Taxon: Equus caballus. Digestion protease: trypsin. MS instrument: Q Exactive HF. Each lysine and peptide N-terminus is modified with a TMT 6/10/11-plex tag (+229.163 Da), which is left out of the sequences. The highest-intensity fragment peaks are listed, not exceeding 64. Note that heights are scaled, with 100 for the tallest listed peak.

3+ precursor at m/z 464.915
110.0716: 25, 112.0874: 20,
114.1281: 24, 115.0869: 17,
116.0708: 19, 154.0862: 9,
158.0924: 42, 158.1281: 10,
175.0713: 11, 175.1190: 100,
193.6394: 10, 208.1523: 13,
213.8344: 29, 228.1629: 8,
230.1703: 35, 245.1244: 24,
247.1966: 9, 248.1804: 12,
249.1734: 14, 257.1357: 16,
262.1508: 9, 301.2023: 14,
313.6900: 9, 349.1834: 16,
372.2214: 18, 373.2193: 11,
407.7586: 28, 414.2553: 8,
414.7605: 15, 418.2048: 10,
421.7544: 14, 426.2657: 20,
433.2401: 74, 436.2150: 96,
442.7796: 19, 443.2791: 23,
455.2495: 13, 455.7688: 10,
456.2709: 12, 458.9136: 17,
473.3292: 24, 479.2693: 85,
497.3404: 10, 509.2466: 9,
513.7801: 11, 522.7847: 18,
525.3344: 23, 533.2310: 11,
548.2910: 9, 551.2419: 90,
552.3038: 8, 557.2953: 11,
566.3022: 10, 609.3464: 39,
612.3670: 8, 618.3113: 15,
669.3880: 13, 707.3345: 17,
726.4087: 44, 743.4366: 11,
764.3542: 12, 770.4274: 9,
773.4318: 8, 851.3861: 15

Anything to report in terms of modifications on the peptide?
No, nothing to report.

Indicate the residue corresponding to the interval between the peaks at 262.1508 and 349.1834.
Gap of 87.0326 observed, consistent with residue mass 87.0320 for serine (S).

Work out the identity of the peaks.
112.09: imm(R-NH3)
158.09: y1-NH3
175.07: int SS
175.12: y1
193.64: b1^2
230.17: intact tag
245.12: y2-NH3
262.15: y2
349.18: y3
372.22: b6^2
418.20: y4-H2O
421.75: b7^2
426.27: b2-NH3
436.22: y4
458.91: precursor-H2O^3
479.27: b8^2
513.78: b9-H2O^2
522.78: b9^2
525.33: b3-NH3
533.23: y5-H2O
551.24: y5
557.30: b10-H2O^2
566.30: b10^2
612.37: b4-NH3
669.39: b5-NH3
707.33: y7
726.41: b6-NH3
743.44: b6
764.35: y8
851.39: y9

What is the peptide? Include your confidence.
RGVSGGVDSSSR
Estimated probability: 99%

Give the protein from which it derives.
Transforming acidic coiled-coil containing protein 2 (TACC2, A0A3Q2HTI7), residues 1414 to 1425.